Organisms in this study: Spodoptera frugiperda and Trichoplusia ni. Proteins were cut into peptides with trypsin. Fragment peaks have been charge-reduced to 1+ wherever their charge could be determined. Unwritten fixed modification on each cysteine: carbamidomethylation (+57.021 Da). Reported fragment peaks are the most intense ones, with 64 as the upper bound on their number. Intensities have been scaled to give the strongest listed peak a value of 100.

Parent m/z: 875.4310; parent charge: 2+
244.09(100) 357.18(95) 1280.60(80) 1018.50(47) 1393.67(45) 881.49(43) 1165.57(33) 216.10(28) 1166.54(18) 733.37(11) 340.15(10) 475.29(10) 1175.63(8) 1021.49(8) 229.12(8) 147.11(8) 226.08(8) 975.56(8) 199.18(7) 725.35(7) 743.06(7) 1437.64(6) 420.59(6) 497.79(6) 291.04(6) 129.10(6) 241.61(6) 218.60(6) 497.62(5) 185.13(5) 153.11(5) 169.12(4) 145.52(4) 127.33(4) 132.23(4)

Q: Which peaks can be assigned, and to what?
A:
147.11,y_1 +K
475.29,y_4 +NLT
733.37,y_6 +EE
1018.50,y_9 +GLD
1165.57,y_10 +F
1280.60,y_11 +D
1393.67,y_12 +I
244.09,b_2 +NE
357.18,b_3 +L
129.10,y_1-18
226.08,b_2-18
340.15,b_3-17
216.10,a_2
229.12,internal-ID

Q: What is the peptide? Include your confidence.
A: NELIDFGLDEENLTK
Posterior probability: 0.99
Next best: none

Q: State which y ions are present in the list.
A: y1, y4, y6, y9, y10, y11 and y12.

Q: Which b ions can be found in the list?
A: b2 and b3.

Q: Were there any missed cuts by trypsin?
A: The peptide contains none.